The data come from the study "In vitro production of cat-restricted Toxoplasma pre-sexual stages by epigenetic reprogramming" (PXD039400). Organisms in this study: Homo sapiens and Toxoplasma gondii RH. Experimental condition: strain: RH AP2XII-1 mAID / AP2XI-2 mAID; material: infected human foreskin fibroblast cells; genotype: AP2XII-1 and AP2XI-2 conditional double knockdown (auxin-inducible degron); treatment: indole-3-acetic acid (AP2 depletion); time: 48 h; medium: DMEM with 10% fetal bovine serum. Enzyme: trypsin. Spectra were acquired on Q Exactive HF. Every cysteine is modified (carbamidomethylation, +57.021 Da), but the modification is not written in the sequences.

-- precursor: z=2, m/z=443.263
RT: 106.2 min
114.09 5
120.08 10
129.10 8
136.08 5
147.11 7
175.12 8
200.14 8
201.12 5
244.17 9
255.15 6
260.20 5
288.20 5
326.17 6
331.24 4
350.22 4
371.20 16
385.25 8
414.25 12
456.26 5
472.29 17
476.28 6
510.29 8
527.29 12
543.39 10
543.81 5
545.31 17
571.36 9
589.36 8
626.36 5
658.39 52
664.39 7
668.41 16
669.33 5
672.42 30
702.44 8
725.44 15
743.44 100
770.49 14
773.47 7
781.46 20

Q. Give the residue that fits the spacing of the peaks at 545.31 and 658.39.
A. Spacing 113.08 -> leucine or isoleucine (L/I), residue mass 113.08.

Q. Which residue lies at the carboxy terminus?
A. Residue: arginine (R).

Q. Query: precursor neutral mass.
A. Multiplying (m/z − 1.00728) by 2 gives a neutral mass of 884.511 Da.

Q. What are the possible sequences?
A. {"NLLQELR": "95%"}

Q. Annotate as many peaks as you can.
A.
ion	m/z
y1	175.12
y2	288.20
y4	545.31
y5	658.39
y4-H2O	527.29
a2	200.14

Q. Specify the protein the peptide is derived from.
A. ATP-dependent RNA helicase, putative (BN1205_039840, A0A125YFB0, Toxoplasma gondii), residues 590 to 596.

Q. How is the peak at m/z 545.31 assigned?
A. That's y4 at m/z 545.31, in other words the last 4 residues (QELR), charge 1+.

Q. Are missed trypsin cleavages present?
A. Missed cleavages: none.

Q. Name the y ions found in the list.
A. y1, y2, y4 and y5.